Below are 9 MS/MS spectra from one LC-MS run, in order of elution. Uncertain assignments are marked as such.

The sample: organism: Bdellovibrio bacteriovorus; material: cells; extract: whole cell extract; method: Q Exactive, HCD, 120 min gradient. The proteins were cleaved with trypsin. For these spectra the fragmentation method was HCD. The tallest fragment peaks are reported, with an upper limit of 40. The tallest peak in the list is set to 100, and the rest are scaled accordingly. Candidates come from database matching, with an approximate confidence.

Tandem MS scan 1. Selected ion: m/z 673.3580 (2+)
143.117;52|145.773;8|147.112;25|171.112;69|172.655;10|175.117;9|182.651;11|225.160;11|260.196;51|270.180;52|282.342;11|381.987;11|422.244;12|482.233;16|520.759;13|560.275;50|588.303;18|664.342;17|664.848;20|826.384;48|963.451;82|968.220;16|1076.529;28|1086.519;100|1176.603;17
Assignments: y1 +K 147.112 | y2 +L 260.196 | y7 826.384 | y8 +H 963.451 | y8++ 482.233 | y9 +I 1076.529 | y10++ +V 588.303 | b2 +AV 171.112 | b3 +V 270.180 | b10 1086.519 | a2 143.117 | prec-NH3++ 664.848
Rank 1: AVVIHADKDDLK + a sodium ion in place of a proton (+21.982 Da) (site open) (90%)

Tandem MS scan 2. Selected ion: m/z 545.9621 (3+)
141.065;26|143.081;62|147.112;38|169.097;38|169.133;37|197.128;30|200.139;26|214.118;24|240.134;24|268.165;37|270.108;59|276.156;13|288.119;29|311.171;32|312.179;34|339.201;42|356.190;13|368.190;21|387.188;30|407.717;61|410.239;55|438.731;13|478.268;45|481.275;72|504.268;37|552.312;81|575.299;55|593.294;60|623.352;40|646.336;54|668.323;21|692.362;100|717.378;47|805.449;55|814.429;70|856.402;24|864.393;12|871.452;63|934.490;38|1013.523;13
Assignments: y1 +K 147.112 | y2 +E 276.156 | y4 +VE 504.268 | y5 +A 575.299 | y6 +A 646.336 | y7 +A 717.378 | y8 +P 814.429 | y8++ 407.717 | y9 +G 871.452 | y11 +AA 1013.523 | b2 +AA 143.081 | b3 +A 214.118 | b4 +P 311.171 | b5 +V 410.239 | b6 +A 481.275 | b7 +A 552.312 | b8 +A 623.352 | y3-H2O 387.188 | int. AP 169.097 | int. PV-CO 169.133 | int. PV 197.128 | int. AAP 240.134 | int. APV 268.165 | int. AAPV 339.201
Rank 1: AAAPVAAAAAGPAAAVEEK (99%)

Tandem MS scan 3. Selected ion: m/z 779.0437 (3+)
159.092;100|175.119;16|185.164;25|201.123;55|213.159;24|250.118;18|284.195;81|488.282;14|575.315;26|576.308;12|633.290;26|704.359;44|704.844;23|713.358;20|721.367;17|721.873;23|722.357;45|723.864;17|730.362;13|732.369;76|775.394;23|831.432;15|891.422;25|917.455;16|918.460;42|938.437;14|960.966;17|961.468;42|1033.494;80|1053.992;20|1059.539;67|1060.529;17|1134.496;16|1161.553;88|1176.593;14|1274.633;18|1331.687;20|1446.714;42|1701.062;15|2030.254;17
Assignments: y1 +R 175.119 | y5 575.315 | y6 +E 704.359 | y7 +A 775.394 | y10 +GNI 1059.539 | y12 +SK[Carbamidomethyl] 1331.687 | y13 +D 1446.714 | y13++ 723.864 | y17++ 917.455 | y18++ +S 960.966 | y19++ +W 1053.992 | a2 201.123 | imm(W) 159.092
Rank 1: EVWSSNSVDSK[Carbamidomethyl]GNIAEGTELR (75%)

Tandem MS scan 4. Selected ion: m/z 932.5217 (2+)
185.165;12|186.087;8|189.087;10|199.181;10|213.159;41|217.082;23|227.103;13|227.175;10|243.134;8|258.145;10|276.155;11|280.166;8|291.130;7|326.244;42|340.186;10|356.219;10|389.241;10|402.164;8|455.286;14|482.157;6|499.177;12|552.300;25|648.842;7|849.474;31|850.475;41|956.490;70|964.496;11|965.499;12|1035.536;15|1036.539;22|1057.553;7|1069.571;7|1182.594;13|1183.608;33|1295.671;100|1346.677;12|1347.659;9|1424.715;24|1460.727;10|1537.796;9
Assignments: y9 956.490 | y10 +I 1069.571 | y12 +PE 1295.671 | y13 +E 1424.715 | y14 +I 1537.796 | b2 +IV 213.159 | b3 +L 326.244 | a2 185.165 | int. LI-CO 199.181 | int. EP 227.103 | int. LI 227.175 | int. IE 243.134 | int. IEP 340.186 | int. LIE 356.219 | int. VLIE 455.286
Rank 1: IVLIEPEIPQNTGNIGR selected as M+1 (90%)

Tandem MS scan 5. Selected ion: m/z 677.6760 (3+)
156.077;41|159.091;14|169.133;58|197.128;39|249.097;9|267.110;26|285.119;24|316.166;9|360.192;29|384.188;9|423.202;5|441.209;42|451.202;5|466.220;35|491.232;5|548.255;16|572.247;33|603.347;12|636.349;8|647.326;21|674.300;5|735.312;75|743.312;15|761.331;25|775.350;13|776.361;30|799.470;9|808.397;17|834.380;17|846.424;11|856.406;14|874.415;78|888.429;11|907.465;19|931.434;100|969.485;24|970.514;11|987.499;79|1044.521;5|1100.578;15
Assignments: y1 +H 156.077 | y2 +E 285.119 | y3 +V 384.188 | y4 +G 441.209 | y5 +M 572.247 | y6 +Y 735.312 | y7 +V 834.380 | y8 +P 931.434 | y8++ 466.220 | y9 +L 1044.521 | b6 674.300 | b7 +S 761.331 | b8 +L 874.415 | b9 +L 987.499 | b10 +L 1100.578 | y2-H2O 267.110 | y4-H2O 423.202 | b8-H2O 856.406 | b9-H2O 969.485 | a8 846.424 | int. PV-CO 169.133 | int. PV 197.128 | int. PVY 360.192 | int. VYMG 451.202 | int. PVYM 491.232 | int. PVYMG 548.255 | int. PVYMGV 647.326
Rank 1: VKDDSESLLLPVYMGVEH (99%)

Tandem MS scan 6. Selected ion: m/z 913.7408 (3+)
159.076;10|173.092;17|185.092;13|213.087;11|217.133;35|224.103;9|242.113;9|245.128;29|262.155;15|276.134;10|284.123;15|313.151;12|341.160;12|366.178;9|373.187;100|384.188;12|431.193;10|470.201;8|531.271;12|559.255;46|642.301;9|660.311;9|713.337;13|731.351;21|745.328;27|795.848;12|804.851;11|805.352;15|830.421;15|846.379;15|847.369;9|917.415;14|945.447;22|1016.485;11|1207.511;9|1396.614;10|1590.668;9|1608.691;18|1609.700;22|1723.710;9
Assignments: none
Rank 1: unknown

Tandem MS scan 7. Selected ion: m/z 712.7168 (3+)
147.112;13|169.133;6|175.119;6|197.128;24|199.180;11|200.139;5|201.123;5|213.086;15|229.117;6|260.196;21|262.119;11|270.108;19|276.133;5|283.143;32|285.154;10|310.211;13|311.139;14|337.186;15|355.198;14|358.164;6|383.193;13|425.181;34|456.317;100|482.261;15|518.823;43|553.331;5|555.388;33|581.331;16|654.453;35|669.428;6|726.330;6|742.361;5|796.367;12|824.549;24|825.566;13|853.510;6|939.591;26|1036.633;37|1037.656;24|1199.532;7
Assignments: y1 +K 147.112 | y2 +I 260.196 | y4 +PV 456.317 | y5 +V 555.388 | y6 +V 654.453 | y8 +GL 824.549 | y9 +N[Deamidated] 939.591 | y10 +P 1036.633 | y10++ 518.823 | b2 +YF 311.139 | b3 +N 425.181 | b6 +IGF 742.361 | b7-NH3 796.367 | a2 283.143 | int. VP-CO 169.133 | int. VP 197.128 | int. PN[Deamidated] 213.086 | int. FN 262.119 | int. PN[Deamidated]G 270.108 | int. GFA 276.133 | int. NIG 285.154 | int. PVI 310.211 | int. PN[Deamidated]GL 383.193 | int. PN[Deamidated]GLV 482.261 | int. PN[Deamidated]GLVV 581.331
Rank 1: YFNIGFAADTPN[Deamidated]GLVVPVIK (90%)

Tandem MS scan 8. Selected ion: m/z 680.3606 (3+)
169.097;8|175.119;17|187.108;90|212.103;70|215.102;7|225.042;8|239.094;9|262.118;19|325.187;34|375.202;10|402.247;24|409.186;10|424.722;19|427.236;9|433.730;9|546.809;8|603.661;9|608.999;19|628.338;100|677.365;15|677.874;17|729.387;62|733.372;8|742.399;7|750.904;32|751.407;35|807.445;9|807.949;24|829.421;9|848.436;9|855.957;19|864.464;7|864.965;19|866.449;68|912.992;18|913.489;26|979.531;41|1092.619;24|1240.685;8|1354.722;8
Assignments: y1 +R 175.119 | y4 +GGL 402.247 | y6 +PE 628.338 | y7 +T 729.387 | y8 +H 866.449 | y8++ 433.730 | y9 +L 979.531 | y10 +L 1092.619 | y10++ 546.809 | y12++ +NF 677.365 | y13++ +F 750.904 | y14++ +L 807.445 | y15++ +N 864.464 | y16++ +P 912.992 | y16+++ 608.999 | b2 +DV 215.102 | y8-H2O 848.436 | y8-H2O++ 424.722 | y13-NH3++ 742.399 | y15-NH3++ 855.957 | a2 187.108 | int. PN 212.103 | int. FN 262.118 | int. PNL 325.187 | int. NLF 375.202 | int. FNF 409.186 | y13++ 13C 751.407 | y16++ 13C 913.489
Rank 1: DVPNLFNFLLHTPEGGLR (99%)

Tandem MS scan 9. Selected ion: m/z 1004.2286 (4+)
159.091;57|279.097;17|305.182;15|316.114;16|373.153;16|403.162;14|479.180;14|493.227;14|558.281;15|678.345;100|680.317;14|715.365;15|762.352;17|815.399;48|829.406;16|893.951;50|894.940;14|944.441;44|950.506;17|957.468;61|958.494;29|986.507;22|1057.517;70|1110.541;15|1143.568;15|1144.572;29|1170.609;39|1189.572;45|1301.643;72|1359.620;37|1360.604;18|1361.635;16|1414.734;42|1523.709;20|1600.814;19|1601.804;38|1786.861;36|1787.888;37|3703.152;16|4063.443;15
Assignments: y3 +SAK 305.182 | y6 +PEF 678.345 | y7 +H 815.399 | y8 +E 944.441 | y9 +L 1057.517 | y10 +L 1170.609 | y11 +M 1301.643 | y12 +L 1414.734 | y13 +W 1600.814 | y15 +GE 1786.861 | y15++ 893.951 | y16++ +L 950.506 | y20++ 1189.572 | b6 715.365 | b7 +N 829.406 | b8 +Q 957.468 | b11 +WTD 1359.620 | b11++ 680.317 | int. DY 279.097 | int. DEA 316.114 | int. GEW 373.153 | int. WTD 403.162 | int. YDEA 479.180 | int. TDYI 493.227 | imm(W) 159.091 | y13 13C 1601.804
Rank 1: KIESQENQWTDYIYDEALGEWLMLLEHPEFSAK selected as M+1 (99%)